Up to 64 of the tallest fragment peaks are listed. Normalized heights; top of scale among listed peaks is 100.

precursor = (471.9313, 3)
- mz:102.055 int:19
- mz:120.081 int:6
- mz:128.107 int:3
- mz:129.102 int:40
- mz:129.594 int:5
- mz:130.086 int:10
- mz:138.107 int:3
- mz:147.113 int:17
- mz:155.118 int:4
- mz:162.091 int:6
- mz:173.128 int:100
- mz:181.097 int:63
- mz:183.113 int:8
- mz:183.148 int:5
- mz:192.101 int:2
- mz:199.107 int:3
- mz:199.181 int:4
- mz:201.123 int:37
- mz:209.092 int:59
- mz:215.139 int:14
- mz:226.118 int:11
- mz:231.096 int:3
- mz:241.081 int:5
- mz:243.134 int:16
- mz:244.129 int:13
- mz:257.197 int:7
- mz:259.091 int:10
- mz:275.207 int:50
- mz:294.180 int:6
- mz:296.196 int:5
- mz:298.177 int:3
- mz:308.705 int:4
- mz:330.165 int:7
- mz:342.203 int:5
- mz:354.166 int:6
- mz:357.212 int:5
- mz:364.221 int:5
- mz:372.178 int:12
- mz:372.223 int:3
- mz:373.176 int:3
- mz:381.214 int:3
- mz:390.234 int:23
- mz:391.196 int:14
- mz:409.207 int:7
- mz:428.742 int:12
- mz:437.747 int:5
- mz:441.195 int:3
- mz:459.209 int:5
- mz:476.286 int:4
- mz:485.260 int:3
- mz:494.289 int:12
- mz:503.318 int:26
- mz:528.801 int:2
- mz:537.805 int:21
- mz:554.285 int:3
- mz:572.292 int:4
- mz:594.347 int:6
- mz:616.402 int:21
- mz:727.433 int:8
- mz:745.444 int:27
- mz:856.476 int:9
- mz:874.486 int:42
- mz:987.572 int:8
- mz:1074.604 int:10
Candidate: EPLSLEELLDKK
Confidence: 0.99
Chemical formula: C63H108N14O22
Theoretical neutral mass: 1412.7763 Da
Mass error: -3.0 ppm
Intensity explained: 83%
Bonds covered: 10 of 11
Organism: Drosophila melanogaster
Neutral mass: 1412.772 Da
Order taken from the database: E1-P2
Interpreted peaks: 102.055 -> a1, 129.102 -> y1-H2O, 129.594 -> y2-NH3++, 130.086 -> y1-NH3, 138.107 -> y2++, 147.113 -> y1, 173.128 -> LS-CO internal, 183.113 -> LS-H2O internal, 199.107 -> a2, 201.123 -> LS internal, 209.092 -> b2-H2O, 215.139 -> LE-CO internal, 231.096 -> EE-CO internal, 241.081 -> EE-H2O internal, 243.134 -> LE internal, 244.129 -> DK internal, 257.197 -> y2-H2O, 259.091 -> EE internal, 275.207 -> y2, 298.177 -> PLS internal, 308.705 -> y5++, 330.165 -> SLE internal, 342.203 -> LLD internal, 354.166 -> LEE-H2O internal, 357.212 -> LDK internal, 364.221 -> y6-H2O++, 372.178 -> LEE internal, 372.223 -> y3-H2O, 390.234 -> y3, 409.207 -> b4-H2O, 428.742 -> y7-H2O++, 437.747 -> y7++, 459.209 -> SLEE internal, 485.260 -> LEEL internal, 494.289 -> y8++, 503.318 -> y4, 528.801 -> y9-H2O++, 537.805 -> y9++, 594.347 -> y10++, 616.402 -> y5, 727.433 -> y6-H2O, 745.444 -> y6, 856.476 -> y7-H2O, 874.486 -> y7, 987.572 -> y8, 1074.604 -> y9

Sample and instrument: The sample under study is from Drosophila melanogaster. The digest was prepared with trypsin. The measurements used Q Exactive as the mass spectrometer and HCD for fragmentation.